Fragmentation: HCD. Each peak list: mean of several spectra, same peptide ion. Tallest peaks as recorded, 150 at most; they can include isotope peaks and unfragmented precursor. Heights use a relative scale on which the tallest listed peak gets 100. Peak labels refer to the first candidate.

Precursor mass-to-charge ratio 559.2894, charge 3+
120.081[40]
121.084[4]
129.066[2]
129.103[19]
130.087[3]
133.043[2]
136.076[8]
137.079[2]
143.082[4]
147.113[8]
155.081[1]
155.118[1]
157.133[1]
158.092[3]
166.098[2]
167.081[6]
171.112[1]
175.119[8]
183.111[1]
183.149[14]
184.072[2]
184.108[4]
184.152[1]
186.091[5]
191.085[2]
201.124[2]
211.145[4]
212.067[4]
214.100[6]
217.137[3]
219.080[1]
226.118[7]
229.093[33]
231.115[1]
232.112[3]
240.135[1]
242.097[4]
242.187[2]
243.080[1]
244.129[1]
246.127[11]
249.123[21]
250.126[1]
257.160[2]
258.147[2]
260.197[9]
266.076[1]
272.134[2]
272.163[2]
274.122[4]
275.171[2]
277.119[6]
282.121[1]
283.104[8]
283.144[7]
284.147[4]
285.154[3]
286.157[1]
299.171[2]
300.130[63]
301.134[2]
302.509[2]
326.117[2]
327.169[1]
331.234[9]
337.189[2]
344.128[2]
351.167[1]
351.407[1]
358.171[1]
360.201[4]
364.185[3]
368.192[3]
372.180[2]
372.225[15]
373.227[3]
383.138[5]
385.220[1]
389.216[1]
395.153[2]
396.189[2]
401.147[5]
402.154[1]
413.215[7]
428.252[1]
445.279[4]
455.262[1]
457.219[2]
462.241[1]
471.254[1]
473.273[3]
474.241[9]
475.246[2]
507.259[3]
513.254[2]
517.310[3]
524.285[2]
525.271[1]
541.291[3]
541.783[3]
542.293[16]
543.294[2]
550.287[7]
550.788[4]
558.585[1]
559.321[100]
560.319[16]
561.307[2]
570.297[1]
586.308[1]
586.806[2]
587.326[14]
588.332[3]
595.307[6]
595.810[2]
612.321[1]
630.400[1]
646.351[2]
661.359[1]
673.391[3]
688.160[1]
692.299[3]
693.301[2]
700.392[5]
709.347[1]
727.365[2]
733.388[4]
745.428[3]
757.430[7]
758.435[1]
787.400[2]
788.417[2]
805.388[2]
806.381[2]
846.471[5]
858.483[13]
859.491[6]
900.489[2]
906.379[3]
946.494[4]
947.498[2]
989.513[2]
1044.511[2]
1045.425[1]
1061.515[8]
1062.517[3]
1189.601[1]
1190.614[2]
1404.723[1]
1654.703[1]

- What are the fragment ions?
  y1 +K 147.113
y2 +Q 275.171
y3 +P 372.225
y4 +T 473.273
y6 +IS 673.391
y7 +D 788.417
y9 +GT 946.494
y10 +N(+0.98) 1061.515
y11 +K 1189.601
y11++ 595.307
b2 +FE 277.119
b7 787.400
y1-H2O 129.103
y1-NH3 130.087
y2-H2O 257.160
y2-NH3 258.147
y4-H2O 455.262
y5-H2O 542.293
y11-H2O++ 586.308
b5-H2O++ 299.171
a2 249.123
internal TPQ 327.169
immonium F 120.081
immonium F iso1 121.084
a2 iso1 250.126
y3 iso1 373.227
y5-H2O iso1 543.294
y11++ iso1 595.810
y9 iso1 947.498
y10 iso1 1062.517

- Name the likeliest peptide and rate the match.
  FEPIKN(+0.98)GTDISTPQK
Conf.: almost certain
Other possibilities: none found

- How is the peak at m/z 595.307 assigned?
  At m/z 595.307 the ion is y11++, which denotes the last 11 residues (KNGTDISTPQK), charge 2+.